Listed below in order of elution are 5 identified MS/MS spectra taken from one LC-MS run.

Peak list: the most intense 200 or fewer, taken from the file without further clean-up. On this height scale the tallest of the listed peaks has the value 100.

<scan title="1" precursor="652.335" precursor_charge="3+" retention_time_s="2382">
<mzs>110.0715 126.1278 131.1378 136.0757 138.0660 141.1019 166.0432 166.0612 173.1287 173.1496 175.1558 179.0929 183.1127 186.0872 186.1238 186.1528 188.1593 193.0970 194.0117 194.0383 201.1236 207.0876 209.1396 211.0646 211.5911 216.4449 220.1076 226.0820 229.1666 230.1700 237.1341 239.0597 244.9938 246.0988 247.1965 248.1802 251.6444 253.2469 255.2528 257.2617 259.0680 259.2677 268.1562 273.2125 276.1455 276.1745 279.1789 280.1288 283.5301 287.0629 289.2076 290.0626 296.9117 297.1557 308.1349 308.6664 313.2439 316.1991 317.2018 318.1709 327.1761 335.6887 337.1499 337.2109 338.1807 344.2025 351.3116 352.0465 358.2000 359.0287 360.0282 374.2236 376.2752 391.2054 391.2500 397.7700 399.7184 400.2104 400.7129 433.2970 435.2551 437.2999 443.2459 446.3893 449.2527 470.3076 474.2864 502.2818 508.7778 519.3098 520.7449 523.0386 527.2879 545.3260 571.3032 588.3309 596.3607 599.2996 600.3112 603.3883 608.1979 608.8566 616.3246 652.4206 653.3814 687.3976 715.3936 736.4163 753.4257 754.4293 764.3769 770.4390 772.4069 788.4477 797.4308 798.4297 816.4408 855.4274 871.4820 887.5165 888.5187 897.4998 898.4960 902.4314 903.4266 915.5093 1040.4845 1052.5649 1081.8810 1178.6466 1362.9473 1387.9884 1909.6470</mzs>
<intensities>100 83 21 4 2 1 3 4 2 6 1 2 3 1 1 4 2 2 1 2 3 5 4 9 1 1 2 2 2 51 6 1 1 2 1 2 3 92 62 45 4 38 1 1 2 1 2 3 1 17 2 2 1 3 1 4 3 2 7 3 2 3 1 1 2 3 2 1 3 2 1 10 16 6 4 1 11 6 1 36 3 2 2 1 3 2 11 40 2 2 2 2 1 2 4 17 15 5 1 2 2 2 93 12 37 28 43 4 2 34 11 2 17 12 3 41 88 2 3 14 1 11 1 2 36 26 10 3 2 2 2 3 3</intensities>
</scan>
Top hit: [+229.1629]-SGQNVTVHC[+45.9877]TGYGK[+229.1629], fairly high, 90%
Protein's organism: Pisum sativum
Peak labels: {"110.0715": "imm H", "126.1278": "reporter ion", "131.1378": "reporter ion", "136.0757": "imm Y", "173.1287": "int VT-CO", "183.1127": "int VT-H2O", "186.0872": "int GQ", "201.1236": "int VT", "209.1396": "int VH-CO", "230.1700": "intact tag", "237.1341": "int VH", "259.0680": "int HC[+45.9877]-CO", "287.0629": "int HC[+45.9877]", "289.2076": "a1", "317.2018": "b1", "338.1807": "int TVH", "374.2236": "b2", "376.2752": "y1", "433.2970": "y2", "474.2864": "a3", "502.2818": "b3", "520.7449": "y7++", "588.3309": "a4", "596.3607": "y3", "599.2996": "b4-NH3", "616.3246": "b4", "687.3976": "a5", "715.3936": "b5", "736.4163": "y5-H2O", "754.4293": "y5", "788.4477": "a6", "798.4297": "b6-H2O", "816.4408": "b6", "887.5165": "a7", "888.5187": "a7 13C", "897.4998": "b7-H2O", "898.4960": "b7-H2O 13C", "903.4266": "y6", "915.5093": "b7", "1040.4845": "y7", "1052.5649": "b8"}

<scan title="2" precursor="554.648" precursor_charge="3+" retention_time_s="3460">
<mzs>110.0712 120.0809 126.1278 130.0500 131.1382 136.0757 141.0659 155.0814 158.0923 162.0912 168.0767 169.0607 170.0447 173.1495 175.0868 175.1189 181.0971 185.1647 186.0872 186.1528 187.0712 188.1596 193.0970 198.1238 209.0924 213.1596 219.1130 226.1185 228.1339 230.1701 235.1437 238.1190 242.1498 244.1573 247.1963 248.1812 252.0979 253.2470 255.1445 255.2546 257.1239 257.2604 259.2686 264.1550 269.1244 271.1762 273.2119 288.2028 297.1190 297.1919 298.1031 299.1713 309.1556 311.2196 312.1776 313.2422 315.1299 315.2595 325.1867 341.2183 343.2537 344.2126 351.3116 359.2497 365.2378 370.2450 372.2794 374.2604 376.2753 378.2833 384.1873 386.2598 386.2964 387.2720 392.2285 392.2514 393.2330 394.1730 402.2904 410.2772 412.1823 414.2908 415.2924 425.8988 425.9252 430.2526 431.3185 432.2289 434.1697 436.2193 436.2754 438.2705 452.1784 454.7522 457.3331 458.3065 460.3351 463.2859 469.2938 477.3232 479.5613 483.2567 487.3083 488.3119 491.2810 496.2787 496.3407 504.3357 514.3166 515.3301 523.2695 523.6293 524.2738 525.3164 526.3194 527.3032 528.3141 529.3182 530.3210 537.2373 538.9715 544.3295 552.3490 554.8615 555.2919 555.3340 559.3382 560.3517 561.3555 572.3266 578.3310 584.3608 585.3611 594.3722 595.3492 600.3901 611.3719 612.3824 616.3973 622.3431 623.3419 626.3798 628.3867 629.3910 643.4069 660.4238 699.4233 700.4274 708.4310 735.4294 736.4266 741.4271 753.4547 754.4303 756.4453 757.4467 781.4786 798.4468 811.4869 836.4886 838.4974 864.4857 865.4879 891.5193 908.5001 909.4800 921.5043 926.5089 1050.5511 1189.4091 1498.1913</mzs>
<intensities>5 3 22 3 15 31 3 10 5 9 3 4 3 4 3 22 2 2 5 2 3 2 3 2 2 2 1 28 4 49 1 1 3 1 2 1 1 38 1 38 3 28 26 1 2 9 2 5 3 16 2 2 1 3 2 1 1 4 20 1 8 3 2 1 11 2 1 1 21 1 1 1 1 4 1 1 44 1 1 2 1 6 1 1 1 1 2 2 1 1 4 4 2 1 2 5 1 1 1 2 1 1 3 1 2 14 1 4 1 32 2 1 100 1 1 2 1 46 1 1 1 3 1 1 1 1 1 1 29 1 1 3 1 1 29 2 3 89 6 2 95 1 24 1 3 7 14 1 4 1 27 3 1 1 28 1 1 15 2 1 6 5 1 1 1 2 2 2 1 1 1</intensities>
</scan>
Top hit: [TMT6plex]-YMVIQGEPGAVIR, high, 99%
Elemental formula: C72[13C]4H125N18[15N]O20S | Theoretical neutral mass: 1660.9174 Da | Matched intensity: 59%
Peak labels: {"126.1278": "reporter ion", "131.1382": "reporter ion", "136.0757": "imm Y", "155.0814": "int PG", "158.0923": "y1-NH3", "169.0607": "int GE-H2O", "175.1189": "y1", "185.1647": "int VI-CO", "186.0872": "int QG", "187.0712": "int GE", "213.1596": "int VI", "226.1185": "int PGA", "228.1339": "int GAV", "230.1701": "intact tag", "242.1498": "int IQ", "271.1762": "y2-NH3", "288.2028": "y2", "297.1190": "int QGE-H2O", "299.1713": "int IQG", "315.1299": "int QGE", "325.1867": "int PGAV", "341.2183": "int VIQ", "365.2378": "a1", "370.2450": "y3-NH3", "387.2720": "y3", "393.2330": "b1", "412.1823": "int QGEP", "438.2705": "int PGAVI", "454.7522": "y9-H2O++", "458.3065": "y4", "496.2787": "a2", "515.3301": "y5", "524.2738": "b2", "595.3492": "a3", "612.3824": "y6", "623.3419": "b3", "708.4310": "a4", "736.4266": "b4", "741.4271": "y7", "798.4468": "y8", "836.4886": "a5", "864.4857": "b5", "865.4879": "b5 13C", "908.5001": "y9-H2O", "909.4800": "y9-NH3", "921.5043": "b6", "926.5089": "y9", "1050.5511": "b7"}

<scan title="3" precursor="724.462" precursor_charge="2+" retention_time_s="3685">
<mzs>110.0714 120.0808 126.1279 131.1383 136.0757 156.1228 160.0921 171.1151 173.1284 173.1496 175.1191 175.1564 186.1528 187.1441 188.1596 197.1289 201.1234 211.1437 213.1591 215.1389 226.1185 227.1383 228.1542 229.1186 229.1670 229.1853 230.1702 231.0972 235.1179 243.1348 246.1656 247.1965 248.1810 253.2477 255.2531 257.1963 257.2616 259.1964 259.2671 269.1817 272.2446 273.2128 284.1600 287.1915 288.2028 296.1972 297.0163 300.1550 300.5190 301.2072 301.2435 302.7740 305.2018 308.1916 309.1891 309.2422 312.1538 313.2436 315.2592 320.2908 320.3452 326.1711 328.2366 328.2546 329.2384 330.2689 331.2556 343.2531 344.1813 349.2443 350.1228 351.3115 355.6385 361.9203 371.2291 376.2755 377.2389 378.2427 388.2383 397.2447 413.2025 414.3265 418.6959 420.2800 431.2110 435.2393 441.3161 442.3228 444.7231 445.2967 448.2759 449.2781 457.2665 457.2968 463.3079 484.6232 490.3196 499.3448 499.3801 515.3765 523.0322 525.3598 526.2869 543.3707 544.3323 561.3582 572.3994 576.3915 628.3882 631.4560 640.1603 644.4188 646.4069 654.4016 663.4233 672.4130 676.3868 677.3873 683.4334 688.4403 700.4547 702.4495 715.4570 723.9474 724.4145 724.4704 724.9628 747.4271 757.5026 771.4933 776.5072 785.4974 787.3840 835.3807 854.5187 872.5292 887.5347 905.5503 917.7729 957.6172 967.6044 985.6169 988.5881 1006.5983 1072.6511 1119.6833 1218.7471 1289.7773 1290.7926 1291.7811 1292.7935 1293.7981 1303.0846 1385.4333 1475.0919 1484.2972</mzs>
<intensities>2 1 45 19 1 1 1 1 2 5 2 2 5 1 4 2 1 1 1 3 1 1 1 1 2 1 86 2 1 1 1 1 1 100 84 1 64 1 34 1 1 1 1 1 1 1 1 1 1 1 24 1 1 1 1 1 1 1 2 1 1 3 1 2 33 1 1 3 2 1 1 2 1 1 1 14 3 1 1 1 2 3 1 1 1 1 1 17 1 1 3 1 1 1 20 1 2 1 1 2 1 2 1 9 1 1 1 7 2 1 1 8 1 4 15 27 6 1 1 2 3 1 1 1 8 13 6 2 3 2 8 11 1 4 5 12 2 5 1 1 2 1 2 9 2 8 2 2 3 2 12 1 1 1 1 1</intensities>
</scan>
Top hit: [TMT6plex]-VLTEISISK[TMT6plex], high, 99%
Elemental formula: C60[13C]8H120N12[15N]2O19 | Theoretical neutral mass: 1446.9063 Da | Matched intensity: 47%
Peak labels: {"126.1279": "reporter ion", "131.1383": "reporter ion", "230.1702": "intact tag", "301.2435": "a1", "326.1711": "int LTE-H2O", "329.2384": "b1", "344.1813": "int LTE", "376.2755": "y1", "414.3265": "a2", "431.2110": "int TEIS", "442.3228": "b2", "445.2967": "y2-H2O", "457.2665": "int LTEI", "463.3079": "y2", "515.3765": "a3", "525.3598": "b3-H2O", "543.3707": "b3", "576.3915": "y3", "644.4188": "a4", "654.4016": "b4-H2O", "663.4233": "y4", "672.4130": "b4", "715.4570": "precursor-H2O++", "757.5026": "a5", "776.5072": "y5", "785.4974": "b5", "854.5187": "b6-H2O", "872.5292": "b6", "887.5347": "y6-H2O", "905.5503": "y6", "957.6172": "a7", "967.6044": "b7-H2O", "985.6169": "b7", "988.5881": "y7-H2O", "1006.5983": "y7", "1072.6511": "b8", "1119.6833": "y8"}

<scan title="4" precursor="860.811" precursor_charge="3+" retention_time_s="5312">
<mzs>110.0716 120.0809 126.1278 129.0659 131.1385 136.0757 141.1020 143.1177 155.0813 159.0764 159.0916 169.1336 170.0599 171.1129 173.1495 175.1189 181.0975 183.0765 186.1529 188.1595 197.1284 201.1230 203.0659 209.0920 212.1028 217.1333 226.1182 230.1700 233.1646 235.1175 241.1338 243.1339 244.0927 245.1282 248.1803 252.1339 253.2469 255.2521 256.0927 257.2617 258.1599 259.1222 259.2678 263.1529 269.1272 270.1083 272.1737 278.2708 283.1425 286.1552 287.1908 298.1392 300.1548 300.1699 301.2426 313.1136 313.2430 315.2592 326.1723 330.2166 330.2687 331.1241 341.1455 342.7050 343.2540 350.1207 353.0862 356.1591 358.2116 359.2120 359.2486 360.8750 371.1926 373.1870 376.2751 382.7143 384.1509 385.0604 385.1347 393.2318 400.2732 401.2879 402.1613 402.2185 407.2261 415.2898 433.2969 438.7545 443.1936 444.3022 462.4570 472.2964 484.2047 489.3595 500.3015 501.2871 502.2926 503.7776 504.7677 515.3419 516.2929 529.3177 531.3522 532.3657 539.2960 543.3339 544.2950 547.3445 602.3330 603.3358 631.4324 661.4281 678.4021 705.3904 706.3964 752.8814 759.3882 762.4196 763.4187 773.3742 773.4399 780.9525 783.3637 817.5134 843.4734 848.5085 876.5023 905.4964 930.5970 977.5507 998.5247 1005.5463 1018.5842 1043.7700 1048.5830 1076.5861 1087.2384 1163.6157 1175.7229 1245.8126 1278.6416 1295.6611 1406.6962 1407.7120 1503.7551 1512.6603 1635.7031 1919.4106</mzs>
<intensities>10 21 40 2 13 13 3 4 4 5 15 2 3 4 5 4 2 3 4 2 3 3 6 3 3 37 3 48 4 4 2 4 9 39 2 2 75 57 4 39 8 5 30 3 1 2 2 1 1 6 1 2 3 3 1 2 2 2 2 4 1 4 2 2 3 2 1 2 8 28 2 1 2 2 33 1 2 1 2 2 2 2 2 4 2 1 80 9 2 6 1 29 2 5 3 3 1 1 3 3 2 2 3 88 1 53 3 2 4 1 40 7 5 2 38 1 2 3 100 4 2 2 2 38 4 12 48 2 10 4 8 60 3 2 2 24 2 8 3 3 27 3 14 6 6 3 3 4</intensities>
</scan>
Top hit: [TMT6plex]-EIAYGLEASDQPFIWVVGK[TMT6plex], high, 99%
Elemental formula: C116[13C]8H188N24[15N]2O33 | Theoretical neutral mass: 2579.4041 Da | Matched intensity: 70%
Peak labels: {"120.0809": "imm F", "126.1278": "reporter ion", "131.1385": "reporter ion", "136.0757": "imm Y", "143.1177": "int GL-CO", "159.0764": "int AS", "159.0916": "imm W", "171.1129": "int GL", "203.0659": "int SD", "217.1333": "int PF-CO", "226.1182": "int QP", "230.1700": "intact tag", "243.1339": "int LE", "244.0927": "int DQ", "245.1282": "int PF", "258.1599": "int WV-CO", "272.1737": "int IW-CO", "286.1552": "int WV", "300.1548": "int GLE", "300.1699": "int IW", "313.1136": "int SDQ-H2O", "331.1241": "int SDQ", "341.1455": "int DQP", "358.2116": "int PFI", "359.2120": "b1", "359.2486": "y1-NH3", "371.1926": "int GLEA", "373.1870": "int QPF", "376.2751": "y1", "402.1613": "int ASDQ", "415.2898": "y2-H2O", "433.2969": "y2", "444.3022": "a2", "472.2964": "b2", "515.3419": "a3", "532.3657": "y3", "543.3339": "b3", "544.2950": "int PFIW", "631.4324": "y4", "678.4021": "a4", "706.3964": "b4", "763.4187": "b5", "817.5134": "y5", "848.5085": "a6", "876.5023": "b6", "930.5970": "y6", "977.5507": "a7", "1005.5463": "b7", "1048.5830": "a8", "1076.5861": "b8", "1163.6157": "b9", "1278.6416": "b10", "1406.6962": "b11", "1503.7551": "b12"}

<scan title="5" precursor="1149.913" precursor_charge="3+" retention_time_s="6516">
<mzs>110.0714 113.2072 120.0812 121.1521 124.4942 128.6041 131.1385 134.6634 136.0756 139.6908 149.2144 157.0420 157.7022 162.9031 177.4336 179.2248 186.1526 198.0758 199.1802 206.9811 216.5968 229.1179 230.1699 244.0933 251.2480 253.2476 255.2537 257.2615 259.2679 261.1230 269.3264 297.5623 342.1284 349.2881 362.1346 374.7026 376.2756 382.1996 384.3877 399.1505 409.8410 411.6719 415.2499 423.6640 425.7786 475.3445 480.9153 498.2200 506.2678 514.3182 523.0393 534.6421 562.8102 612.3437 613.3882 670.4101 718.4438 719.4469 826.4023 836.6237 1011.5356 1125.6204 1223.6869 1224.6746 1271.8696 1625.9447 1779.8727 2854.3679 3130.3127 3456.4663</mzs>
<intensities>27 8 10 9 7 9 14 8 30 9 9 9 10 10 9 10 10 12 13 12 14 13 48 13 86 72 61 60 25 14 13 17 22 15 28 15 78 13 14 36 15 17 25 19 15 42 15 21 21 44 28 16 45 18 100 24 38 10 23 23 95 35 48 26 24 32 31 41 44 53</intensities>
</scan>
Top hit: [+229.1629]-GQVVGPEDLVYDTAMGLVYTGC[+45.9877]ADGWVK[+229.1629], fairly high, 90%
Protein's organism: Pisum sativum
Peak labels: {"131.1385": "reporter ion", "136.0756": "imm Y", "230.1699": "intact tag", "244.0933": "int ADG", "342.1284": "int PED", "376.2756": "y1", "399.1505": "int GPED", "415.2499": "b2", "475.3445": "y2", "514.3182": "b3", "613.3882": "b4", "670.4101": "b5", "718.4438": "y4", "719.4469": "y4 13C", "1011.5356": "b8", "1223.6869": "b10"}

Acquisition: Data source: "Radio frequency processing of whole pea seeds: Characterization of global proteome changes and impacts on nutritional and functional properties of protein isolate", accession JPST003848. Biological source: Lathyrus oleraceus subsp. oleraceus. Recorded for this sample: material: seed protein isolate. The proteins were cleaved with trypsin. Acquisition was done on Q Exactive.